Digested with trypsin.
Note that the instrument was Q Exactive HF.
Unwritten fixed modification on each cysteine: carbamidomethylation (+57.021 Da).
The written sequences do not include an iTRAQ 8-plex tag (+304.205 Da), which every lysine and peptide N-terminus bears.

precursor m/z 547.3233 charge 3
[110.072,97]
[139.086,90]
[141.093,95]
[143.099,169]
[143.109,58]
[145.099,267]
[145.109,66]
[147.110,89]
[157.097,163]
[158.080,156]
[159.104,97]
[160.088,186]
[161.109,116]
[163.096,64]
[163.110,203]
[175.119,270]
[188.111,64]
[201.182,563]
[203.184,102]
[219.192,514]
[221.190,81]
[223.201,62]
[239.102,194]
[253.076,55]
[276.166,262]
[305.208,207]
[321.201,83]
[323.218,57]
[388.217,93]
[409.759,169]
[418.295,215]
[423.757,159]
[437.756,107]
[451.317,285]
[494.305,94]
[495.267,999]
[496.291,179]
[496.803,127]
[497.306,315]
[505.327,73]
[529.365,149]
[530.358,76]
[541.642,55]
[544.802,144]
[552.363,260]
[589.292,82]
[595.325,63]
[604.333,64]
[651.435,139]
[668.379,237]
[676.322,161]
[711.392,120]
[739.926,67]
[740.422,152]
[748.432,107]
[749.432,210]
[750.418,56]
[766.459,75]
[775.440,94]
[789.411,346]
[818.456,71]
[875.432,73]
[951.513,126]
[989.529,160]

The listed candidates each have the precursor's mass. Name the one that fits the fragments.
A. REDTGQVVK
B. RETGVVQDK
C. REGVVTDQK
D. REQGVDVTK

Choice D, REQGVDVTK. Number of matched b and y ions: 2 for A, 3 for B, 3 for C and 11 for D.

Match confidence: 99%
Fragment ions: 495.267 (b(6)++) | 451.317 (y(1)) | 552.363 (y(2)) | 749.432 (y(4)-NH3) | 989.529 (b(6)) | 544.802 (b(7)++) | 651.435 (y(3)) | 437.756 (b(5)++) | 775.440 (b(4)) | 388.217 (b(4)++) | 766.459 (y(4)) | 595.325 (b(8)++) | 541.642 (p-NH3+++)